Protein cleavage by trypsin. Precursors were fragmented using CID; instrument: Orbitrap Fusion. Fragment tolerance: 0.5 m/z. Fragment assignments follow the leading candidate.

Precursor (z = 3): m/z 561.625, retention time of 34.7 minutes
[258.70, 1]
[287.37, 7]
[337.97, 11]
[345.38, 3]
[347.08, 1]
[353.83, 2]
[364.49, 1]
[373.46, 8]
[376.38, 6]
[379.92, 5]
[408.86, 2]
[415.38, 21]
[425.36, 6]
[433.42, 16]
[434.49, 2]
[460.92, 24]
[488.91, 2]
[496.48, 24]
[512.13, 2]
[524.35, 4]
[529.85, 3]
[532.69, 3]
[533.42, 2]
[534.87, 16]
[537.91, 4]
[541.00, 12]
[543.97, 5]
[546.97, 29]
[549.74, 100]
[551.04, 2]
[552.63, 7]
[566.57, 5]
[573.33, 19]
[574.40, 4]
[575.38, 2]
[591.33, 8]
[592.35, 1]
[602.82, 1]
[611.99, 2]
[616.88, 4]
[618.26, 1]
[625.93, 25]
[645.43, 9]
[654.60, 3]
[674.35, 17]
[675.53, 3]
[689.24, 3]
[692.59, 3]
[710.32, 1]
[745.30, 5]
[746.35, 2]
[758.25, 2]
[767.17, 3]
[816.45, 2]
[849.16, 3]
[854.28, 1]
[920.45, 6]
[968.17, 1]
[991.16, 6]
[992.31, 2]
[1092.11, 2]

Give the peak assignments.
376.38: y1 +K(+229.16)
433.42: y2 +G
591.33: y4 +GT
692.59: y5 +T
533.42: y9 2+
689.24: b4
920.45: b6 +C(+57.02)A
460.92: b6 2+
496.48: b7 2+ +A
546.97: b8 2+ +T
625.93: b10 2+ +GT
654.60: b11 2+ +G
415.38: y2-H2O
573.33: y4-H2O
674.35: y5-H2O
537.91: b8-H2O 2+
616.88: b10-H2O 2+
645.43: b11-H2O 2+
434.49: y2 13C
592.35: y4 13C
675.53: y5-H2O 13C

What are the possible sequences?
(+229.16)-DIC(+57.02)AC(+57.02)AATGTGK(+229.16) 99%

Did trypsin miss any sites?
None were missed.